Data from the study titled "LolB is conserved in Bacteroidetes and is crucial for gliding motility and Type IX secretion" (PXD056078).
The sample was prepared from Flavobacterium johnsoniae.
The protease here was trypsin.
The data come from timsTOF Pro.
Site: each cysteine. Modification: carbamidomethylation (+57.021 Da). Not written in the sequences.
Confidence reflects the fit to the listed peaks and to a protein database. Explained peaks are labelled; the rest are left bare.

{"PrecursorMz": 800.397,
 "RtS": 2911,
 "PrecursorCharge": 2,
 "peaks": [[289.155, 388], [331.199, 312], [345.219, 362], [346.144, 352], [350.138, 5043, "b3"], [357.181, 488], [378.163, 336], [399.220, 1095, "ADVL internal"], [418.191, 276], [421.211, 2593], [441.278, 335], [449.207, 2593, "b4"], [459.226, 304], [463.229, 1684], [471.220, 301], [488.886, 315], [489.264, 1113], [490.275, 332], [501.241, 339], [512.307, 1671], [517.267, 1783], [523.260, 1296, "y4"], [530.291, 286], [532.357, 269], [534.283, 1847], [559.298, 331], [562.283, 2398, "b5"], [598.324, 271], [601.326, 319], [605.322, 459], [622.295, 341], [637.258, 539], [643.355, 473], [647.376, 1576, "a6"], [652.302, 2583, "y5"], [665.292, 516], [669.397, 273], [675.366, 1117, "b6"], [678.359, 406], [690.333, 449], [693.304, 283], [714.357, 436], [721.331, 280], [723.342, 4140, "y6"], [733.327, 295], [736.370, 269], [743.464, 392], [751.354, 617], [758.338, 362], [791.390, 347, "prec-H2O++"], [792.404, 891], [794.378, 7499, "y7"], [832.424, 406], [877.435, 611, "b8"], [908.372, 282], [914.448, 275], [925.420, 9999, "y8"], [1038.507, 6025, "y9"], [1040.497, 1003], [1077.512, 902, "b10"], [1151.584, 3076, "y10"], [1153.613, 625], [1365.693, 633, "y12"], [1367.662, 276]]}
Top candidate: YADVLLMAAEAYNR [0.99]
Theoretical neutral mass: 1598.7763 Da
Matched intensity: 66%
Bonds covered: 9 of 13
Measured neutral mass: 1598.779 Da